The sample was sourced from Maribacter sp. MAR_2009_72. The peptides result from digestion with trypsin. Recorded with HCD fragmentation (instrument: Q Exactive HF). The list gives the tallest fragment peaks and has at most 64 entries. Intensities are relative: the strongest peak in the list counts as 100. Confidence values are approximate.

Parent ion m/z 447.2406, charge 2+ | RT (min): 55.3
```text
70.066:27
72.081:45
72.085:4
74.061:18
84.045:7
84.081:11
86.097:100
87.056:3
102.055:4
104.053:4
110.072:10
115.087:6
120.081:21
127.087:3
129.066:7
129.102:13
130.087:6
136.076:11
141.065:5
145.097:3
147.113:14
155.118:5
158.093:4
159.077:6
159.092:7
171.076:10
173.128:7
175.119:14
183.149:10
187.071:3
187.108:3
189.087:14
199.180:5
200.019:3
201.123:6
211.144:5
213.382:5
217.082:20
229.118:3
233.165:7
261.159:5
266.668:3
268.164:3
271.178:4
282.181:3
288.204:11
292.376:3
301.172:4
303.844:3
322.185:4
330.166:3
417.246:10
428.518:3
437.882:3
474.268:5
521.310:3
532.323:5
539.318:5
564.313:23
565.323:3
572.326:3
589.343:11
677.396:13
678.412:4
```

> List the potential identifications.
TDLFELR
Confidence in the match: 85%
Could also be: TDIFELR (15%)
The I/L forms fit the peaks equally well.

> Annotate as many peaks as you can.
- 175.12: y1
- 288.20: y2
- 417.25: y3
- 564.31: y4
- 677.40: y5
- 217.08: b2
- 330.17: b3
- 158.09: y1-NH3
- 271.18: y2-NH3
- 74.06: a1
- 189.09: a2
- 201.12: int. DL-CO
- 229.12: int. DL
- 233.17: int. LF-CO
- 261.16: int. LF
- 84.05: Imm-E-H2O
- 86.10: Imm-L/I
- 102.06: Imm-E
- 120.08: Imm-F

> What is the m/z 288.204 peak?
The identity of the m/z 288.204 peak is y2: the last 2 residues (LR), charge 1+.